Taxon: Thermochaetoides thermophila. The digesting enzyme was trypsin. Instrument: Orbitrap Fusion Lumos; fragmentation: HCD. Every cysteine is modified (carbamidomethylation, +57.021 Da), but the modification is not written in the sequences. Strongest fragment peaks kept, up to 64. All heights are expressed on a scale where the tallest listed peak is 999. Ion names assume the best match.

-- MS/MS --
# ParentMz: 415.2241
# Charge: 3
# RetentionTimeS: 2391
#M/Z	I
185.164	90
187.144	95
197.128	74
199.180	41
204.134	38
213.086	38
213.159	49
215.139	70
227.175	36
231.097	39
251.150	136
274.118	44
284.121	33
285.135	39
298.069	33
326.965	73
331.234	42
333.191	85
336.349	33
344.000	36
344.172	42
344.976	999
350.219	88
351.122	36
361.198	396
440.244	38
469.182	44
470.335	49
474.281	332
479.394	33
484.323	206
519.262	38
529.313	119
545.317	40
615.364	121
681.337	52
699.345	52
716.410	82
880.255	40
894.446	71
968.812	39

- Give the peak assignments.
  361.198  y2
474.281  y3
185.164  a2
350.219  b3
894.446  y7
681.337  b6-H2O
699.345  b6
213.159  b2
344.172  y2-NH3
545.317  y4

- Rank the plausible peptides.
  VLHFDSALWR
Reliability: very high, 99%

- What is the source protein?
  Protein transport protein SEC13 (SEC13, G0SA60, Chaetomium thermophilum), residues 261 to 270.

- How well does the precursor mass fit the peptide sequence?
  Since the calculated m/z is 415.2243, the error works out to -0.4 ppm.